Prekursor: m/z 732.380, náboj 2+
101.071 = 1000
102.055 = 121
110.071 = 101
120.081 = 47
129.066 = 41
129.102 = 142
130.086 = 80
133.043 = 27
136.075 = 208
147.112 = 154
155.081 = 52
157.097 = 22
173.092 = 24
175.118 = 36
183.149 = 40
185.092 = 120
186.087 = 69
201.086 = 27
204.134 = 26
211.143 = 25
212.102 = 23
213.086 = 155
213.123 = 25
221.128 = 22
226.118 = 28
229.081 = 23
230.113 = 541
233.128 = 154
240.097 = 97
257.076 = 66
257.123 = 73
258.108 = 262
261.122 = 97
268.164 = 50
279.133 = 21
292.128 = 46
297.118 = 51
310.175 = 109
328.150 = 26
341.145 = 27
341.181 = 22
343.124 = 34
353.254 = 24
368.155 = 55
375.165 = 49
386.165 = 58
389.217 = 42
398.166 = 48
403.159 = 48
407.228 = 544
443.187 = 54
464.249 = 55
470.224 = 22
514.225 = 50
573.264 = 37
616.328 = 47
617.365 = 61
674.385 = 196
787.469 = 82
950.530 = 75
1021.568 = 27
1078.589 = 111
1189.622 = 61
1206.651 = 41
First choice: [+57.0215]-AEQGAYLGPLPYK
Estimated confidence: 70%
Other contenders: AE[+57.0215]QGAYLGPLPYK (15%)
Precursor neutral mass: 1462.745 Da
What each peak is for the first candidate:
mz,ion
101.071,a1
102.055,Imm-E
129.066,b1
129.102,y1-H2O
130.086,y1-NH3
136.075,Imm-Y
147.112,y1
155.081,int. GP
183.149,int. PL-CO
186.087,int. QG
211.143,int. PL
230.113,a2
233.128,int. PY-CO
240.097,b2-H2O
257.123,int. QGA
258.108,b2
261.122,int. PY
268.164,int. LGP
292.128,int. GAY
310.175,y2
368.155,b3-H2O
386.165,b3
389.217,y3-H2O
407.228,y3
443.187,b4
514.225,b5
617.365,y5
674.385,y6
787.469,y7
950.530,y8
1021.568,y9
1078.589,y10
1189.622,y11-NH3
1206.651,y11

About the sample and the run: Source species: Rattus norvegicus. The sample: method: nanoLC-MS/MS, data-dependent acquisition, label-free. Digest: trypsin.